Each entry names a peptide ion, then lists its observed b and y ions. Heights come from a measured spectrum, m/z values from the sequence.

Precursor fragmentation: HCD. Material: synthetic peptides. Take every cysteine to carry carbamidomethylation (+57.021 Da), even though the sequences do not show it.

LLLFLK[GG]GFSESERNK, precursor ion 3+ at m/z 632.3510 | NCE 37
147.113	7	y1
227.175	60	b2
261.156	32	y2
340.259	7	b3
417.257	9	y3
425.207	3	y7²⁺
487.328	2	b4
527.252	7	y9²⁺
546.299	5	y4
633.331	22	y5
648.321	38	y10²⁺
704.863	26	y11²⁺
762.374	13	y6
778.397	21	y12²⁺
834.939	13	y13²⁺
849.406	34	y7
996.474	20	y8
1053.496	100	y9
1295.634	24	y10
1408.718	11	y11
1555.786	2	y12

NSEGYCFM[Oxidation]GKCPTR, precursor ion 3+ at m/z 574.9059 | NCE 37
175.119	25	y1
202.082	32	b2
276.167	3	y2
331.125	11	b3
359.687	8	y6²⁺
373.219	71	y3
433.205	11	y7²⁺
506.739	22	y8²⁺
533.250	80	y4
586.754	45	y9²⁺
661.345	18	y5
668.286	13	y10²⁺
696.797	21	y11²⁺
718.366	100	y6
761.318	2	y12²⁺
865.402	27	y7
1012.470	24	y8
1172.501	10	y9

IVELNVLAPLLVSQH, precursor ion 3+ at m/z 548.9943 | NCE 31
156.077	62	y1
213.160	24	b2
284.135	6	y2
342.202	12	b3
371.167	43	y3
397.232	100	y7²⁺
432.751	10	y8²⁺
455.286	5	b4
470.236	46	y4
569.329	38	b5
583.320	65	y5
668.398	70	b6
696.404	26	y6
781.482	10	b7
793.457	91	y7
852.519	16	b8
864.494	27	y8
949.572	3	b9
977.578	9	y9

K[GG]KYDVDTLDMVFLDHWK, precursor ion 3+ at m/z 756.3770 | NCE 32
147.113	21	y1
333.192	16	y2
371.240	10	b2
423.219	10	y6²⁺
470.251	34	y3
472.753	5	y7²⁺
482.740	19	b7²⁺
534.303	6	b3
539.282	5	b8²⁺
585.278	22	y4
596.796	40	b9²⁺
649.330	15	b4
698.362	33	y5
748.399	29	b5
845.430	100	y6
863.426	33	b6
944.499	43	y7
964.473	42	b7
1075.539	28	y8
1077.557	10	b8
1190.566	42	y9
1192.584	45	b9
1323.625	20	b10